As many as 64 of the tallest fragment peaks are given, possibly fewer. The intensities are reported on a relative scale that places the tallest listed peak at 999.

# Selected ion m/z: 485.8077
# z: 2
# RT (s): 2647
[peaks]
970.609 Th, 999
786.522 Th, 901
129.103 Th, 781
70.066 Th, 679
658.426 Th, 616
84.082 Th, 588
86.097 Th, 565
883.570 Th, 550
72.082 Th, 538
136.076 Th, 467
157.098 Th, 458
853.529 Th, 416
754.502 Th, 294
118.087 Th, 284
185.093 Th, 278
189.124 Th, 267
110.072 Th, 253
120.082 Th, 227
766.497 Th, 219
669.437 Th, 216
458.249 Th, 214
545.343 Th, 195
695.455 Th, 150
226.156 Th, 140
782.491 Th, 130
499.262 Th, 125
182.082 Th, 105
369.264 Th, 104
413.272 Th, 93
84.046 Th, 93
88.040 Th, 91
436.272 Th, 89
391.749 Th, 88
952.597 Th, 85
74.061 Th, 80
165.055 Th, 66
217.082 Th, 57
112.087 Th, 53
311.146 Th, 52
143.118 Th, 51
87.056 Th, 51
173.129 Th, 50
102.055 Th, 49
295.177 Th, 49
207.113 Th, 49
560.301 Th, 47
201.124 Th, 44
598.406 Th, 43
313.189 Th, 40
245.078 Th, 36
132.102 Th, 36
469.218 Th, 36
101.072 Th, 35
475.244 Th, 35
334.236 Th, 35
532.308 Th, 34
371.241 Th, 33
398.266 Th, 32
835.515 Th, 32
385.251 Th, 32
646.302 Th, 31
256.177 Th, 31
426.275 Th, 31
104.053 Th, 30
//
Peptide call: SPKLRSIAV
Reliability: 98%
Alternative assignments: -
Mass error: +3.8 ppm; Order taken from the database: R5-I7
Peak identities:
m/z 70.066: imm(P)
m/z 72.082: imm(V)
m/z 84.082: imm(K-NH3)
m/z 86.097: imm(L/I)
m/z 112.087: imm(R-NH3)
m/z 118.087: y1+
m/z 157.098: a2+
m/z 173.129: int. SI-CO
m/z 185.093: b2+
m/z 189.124: y2+
m/z 201.124: int. SI
m/z 226.156: int. PK
m/z 295.177: b3-H2O+
m/z 313.189: b3+
m/z 385.251: y7-NH3++
m/z 391.749: b7++
m/z 426.275: b4+
m/z 545.343: y5+
m/z 658.426: y6+
m/z 695.455: int. PKLRSI
m/z 782.491: b7+
m/z 786.522: y7+
m/z 835.515: b8-H2O+
m/z 853.529: b8+
m/z 883.570: y8+
m/z 970.609: prec+

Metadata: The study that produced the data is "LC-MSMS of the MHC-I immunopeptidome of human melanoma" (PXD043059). The sample originates from Homo sapiens. Conditions of this sample: extract: MHC class I immunoprecipitated peptides. The peptides were analyzed without enzymatic digestion. Data were collected on orbitrap.